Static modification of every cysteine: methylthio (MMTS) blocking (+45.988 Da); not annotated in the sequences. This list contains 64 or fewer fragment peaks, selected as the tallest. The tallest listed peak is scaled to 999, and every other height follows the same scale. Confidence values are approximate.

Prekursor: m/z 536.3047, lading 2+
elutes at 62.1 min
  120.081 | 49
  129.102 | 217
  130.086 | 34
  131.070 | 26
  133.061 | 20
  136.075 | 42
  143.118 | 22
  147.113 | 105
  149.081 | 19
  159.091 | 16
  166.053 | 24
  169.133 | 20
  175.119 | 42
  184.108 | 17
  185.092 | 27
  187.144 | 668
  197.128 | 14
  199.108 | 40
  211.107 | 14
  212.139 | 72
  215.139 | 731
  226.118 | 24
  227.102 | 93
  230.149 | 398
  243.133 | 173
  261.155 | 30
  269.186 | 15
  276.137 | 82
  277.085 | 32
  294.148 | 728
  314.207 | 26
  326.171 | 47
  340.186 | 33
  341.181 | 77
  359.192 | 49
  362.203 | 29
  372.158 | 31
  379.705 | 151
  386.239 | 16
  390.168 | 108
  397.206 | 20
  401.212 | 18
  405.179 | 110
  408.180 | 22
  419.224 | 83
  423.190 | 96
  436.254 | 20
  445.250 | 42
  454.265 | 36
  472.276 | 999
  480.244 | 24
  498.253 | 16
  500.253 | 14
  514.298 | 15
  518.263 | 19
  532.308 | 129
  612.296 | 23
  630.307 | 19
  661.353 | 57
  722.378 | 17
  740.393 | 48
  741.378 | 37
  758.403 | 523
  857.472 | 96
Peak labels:
ion	m/z
y1-H2O	129.102
y1-NH3	130.086
y1	147.113
a2	187.144
b2-H2O	197.128
int PE-CO	199.108
b2	215.139
int PE	227.102
int EL	243.133
y2	261.155
b3	314.207
int VPE	326.171
int PEL	340.186
y3	362.203
y7++	379.705
int PELG	397.206
y4-H2O	401.212
y4	419.224
int PELGT	498.253
y5-H2O	514.298
y5	532.308
int PELGTN	612.296
y6	661.353
y7-H2O	740.393
y7-NH3	741.378
y7	758.403
y8	857.472
Call: TLVPELGTNK
Confidence: 0.99
Modifications: none | Matched intensity: 51% | Precursor neutral mass: 1070.595 Da | Residues whose order the peaks leave open: T1-L2

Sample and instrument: Sample origin: Marchantia polymorpha. The proteins underwent trypsin digestion. The instrument in this experiment was Orbitrap Exploris 480; ions were fragmented by HCD.